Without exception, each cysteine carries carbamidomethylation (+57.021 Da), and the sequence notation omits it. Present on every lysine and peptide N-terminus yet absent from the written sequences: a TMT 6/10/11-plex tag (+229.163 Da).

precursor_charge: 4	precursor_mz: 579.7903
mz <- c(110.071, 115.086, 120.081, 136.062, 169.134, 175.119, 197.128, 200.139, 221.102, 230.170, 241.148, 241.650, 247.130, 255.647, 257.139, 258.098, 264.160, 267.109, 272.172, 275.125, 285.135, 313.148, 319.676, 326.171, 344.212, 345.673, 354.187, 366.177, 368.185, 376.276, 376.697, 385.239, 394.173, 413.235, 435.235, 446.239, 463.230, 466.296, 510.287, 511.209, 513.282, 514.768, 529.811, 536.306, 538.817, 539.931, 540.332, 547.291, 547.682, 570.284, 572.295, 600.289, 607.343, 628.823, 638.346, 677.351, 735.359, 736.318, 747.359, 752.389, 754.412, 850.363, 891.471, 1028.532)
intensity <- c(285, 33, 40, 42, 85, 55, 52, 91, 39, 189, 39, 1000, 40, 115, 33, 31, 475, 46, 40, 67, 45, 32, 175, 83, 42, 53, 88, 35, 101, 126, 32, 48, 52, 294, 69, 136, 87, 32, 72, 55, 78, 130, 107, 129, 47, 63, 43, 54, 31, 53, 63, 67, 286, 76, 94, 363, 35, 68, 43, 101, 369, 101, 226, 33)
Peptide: GGS[+79.9663]PQNLPVEHHFACK - near certain, 99%
Calculated monoisotopic mass: 2315.1288 Da | Precursor mass error: +1.4 ppm | Cleavages seen: 12 of 15 | From protein: Zinc finger protein 275 (Zfp275, D3ZRH5) | Position in protein: 157-172 | Protein's organism: Rattus norvegicus | Order not fixed by the main ion series: G1-G2, P4-Q5, V9-E10
Fragment assignments: imm H (110.07) | imm F (120.08) | internal PV-28 (169.13) | internal PV (197.13) | intact tag (230.17) | internal HH-28 (247.13) | internal HF-28 (257.14) | internal EH (267.11) | internal HH (275.13) | internal HF (285.14) | internal PVE (326.17) | b2 (344.21) | internal VEH (366.18) | y1 (376.28) | b3-98 (413.24) | y5^2 (446.24) | internal PVEH (463.23) | b4-98 (510.29) | b3 (511.21) | y6^2 (514.77) | y2 (536.31) | y7-18^2 (570.28) | internal PVEHH (600.29) | y3 (607.34) | y8^2 (628.82) | b5-98 (638.35) | y9^2 (677.35) | b5 (736.32) | internal PVEHHF (747.36) | b6-98 (752.39) | y4 (754.41) | b6 (850.36) | y5 (891.47) | y6 (1028.53)

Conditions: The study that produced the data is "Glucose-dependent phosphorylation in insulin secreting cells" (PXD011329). The origin of the sample is Rattus norvegicus. The peptides result from digestion with trypsin. Recorded on LTQ Orbitrap Elite.